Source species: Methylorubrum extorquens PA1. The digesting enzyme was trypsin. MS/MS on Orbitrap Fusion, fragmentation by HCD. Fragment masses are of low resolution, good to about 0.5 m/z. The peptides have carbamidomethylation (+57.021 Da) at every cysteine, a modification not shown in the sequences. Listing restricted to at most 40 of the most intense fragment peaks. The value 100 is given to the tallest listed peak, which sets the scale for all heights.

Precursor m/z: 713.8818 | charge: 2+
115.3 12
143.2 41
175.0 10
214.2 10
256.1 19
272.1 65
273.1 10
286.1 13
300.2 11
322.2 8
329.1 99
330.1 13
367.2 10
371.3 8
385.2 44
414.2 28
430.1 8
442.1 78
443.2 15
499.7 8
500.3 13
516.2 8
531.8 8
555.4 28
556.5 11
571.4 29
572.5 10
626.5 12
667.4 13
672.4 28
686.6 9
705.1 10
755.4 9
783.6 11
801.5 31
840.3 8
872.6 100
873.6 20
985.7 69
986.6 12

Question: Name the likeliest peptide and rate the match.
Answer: (+43.01)-VADIIAETADIPR (high)

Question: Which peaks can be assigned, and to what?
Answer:
a1 115.3
b1 143.2
y1 175.0
b2 214.2
y2 272.1
b3 329.1
y3-H2O 367.2
y3 385.2
a4 414.2
b4 442.1
b4 isotope 443.2
y4 500.3
b5 555.4
b5 isotope 556.5
y5 571.4
y5 isotope 572.5
b6 626.5
y6 672.4
precursor-H2O 2+ 705.1
b7 755.4
y7 801.5
y8 872.6
y8 isotope 873.6
y9 985.7
y9 isotope 986.6

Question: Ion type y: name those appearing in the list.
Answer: y1, y2, y3, y4, y5, y6, y7, y8 and y9.

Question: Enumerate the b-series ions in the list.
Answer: b1, b2, b3, b4, b5, b6 and b7.

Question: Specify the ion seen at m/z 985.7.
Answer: The peak at m/z 985.7 is the ion y9, which here means the last 9 residues (IAETADIPR), charge 1+.

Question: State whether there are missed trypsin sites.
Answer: No.